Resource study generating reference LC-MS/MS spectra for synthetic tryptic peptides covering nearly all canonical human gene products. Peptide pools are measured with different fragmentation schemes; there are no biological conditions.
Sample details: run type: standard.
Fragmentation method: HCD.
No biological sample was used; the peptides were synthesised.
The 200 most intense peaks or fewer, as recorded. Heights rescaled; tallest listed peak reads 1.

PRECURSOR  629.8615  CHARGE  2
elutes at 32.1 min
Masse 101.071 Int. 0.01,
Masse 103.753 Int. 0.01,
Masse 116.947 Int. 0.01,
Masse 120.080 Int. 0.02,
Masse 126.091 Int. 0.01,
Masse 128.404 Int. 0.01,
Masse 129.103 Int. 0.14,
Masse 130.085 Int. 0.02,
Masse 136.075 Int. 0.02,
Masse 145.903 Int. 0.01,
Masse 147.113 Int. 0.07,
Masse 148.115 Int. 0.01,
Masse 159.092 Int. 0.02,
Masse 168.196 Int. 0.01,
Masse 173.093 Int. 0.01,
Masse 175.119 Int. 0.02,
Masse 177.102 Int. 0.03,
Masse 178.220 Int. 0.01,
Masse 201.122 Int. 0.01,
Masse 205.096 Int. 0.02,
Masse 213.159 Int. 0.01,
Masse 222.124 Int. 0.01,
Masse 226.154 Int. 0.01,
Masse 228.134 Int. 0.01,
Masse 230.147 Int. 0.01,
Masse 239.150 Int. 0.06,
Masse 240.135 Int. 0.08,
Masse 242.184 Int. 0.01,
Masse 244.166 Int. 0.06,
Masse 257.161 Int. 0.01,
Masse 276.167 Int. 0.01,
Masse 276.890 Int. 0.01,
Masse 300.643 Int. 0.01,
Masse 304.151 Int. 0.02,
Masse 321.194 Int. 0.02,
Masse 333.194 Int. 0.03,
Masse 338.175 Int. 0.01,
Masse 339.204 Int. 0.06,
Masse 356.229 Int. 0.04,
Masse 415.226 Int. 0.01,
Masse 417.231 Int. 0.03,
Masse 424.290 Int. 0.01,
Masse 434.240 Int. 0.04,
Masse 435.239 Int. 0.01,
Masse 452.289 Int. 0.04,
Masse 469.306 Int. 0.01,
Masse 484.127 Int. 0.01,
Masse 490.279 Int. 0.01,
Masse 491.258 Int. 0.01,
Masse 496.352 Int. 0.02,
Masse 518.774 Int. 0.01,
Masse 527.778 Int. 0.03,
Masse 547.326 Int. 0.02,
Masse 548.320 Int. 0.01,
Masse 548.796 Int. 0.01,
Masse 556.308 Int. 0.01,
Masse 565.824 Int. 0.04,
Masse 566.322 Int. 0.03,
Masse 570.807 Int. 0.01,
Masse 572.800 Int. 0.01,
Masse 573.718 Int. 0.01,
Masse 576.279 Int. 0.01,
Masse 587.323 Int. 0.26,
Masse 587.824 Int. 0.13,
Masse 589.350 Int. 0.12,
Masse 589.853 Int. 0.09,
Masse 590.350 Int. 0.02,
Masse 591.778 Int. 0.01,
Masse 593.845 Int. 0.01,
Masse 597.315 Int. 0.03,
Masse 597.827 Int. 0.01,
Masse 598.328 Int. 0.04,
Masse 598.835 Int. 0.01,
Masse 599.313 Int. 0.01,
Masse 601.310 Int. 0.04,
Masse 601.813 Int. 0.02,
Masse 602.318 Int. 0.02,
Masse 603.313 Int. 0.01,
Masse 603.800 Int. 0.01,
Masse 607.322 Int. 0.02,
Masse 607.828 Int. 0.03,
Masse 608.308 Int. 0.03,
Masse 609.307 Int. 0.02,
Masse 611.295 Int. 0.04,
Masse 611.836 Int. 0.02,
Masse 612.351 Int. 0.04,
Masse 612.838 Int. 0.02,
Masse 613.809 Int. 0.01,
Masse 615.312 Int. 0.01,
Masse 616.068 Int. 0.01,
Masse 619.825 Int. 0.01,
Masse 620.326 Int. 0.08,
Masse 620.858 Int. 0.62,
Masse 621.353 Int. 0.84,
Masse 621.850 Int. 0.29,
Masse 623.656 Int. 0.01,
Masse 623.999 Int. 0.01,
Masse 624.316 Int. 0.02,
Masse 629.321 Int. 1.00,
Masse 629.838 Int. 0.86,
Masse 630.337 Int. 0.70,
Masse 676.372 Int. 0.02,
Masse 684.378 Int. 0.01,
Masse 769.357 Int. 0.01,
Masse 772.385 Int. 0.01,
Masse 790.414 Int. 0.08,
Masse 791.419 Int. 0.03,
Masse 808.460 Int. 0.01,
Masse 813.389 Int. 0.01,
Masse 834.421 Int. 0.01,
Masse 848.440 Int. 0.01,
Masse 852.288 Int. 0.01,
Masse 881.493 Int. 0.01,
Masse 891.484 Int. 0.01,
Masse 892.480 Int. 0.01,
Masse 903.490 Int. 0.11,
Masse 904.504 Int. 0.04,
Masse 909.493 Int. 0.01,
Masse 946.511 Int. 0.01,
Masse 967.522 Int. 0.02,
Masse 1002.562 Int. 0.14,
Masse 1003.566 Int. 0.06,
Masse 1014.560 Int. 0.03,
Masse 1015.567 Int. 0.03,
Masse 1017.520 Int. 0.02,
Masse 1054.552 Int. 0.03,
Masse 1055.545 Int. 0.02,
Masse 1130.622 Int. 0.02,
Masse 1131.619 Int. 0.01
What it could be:
#1 QKVINELTWK	0.99
Monoisotopic mass: 1257.7081 Da | Backbone bonds with an ion: 9 of 9 | Neutral mass: 1257.708 Da
Labelled peaks: 147.113: y1, 333.194: y2, 434.240: y3, 547.326: y4, 676.372: y5, 790.414: y6, 903.490: y7, 1002.562: y8, 565.824: y9(2+), 257.161: b2, 356.229: b3, 469.306: b4, 129.103: y1-H2O, 130.085: y1-NH3, 239.150: b2-H2O, 240.135: b2-NH3, 339.204: b3-NH3, 452.289: b4-NH3, 808.460: b7-NH3, 909.493: b8-NH3, 101.071: a1, 620.858: prec-H2O(2+), 621.353: prec-NH3(2+), 213.159: internal VI, 228.134: internal IN, 159.092: imm. W, 148.115: y1 M+1, 435.239: y3 M+1, 566.322: y9(2+) M+1, 621.850: prec-NH3(2+) M+1, 791.419: y6 M+1, 1003.566: y8 M+1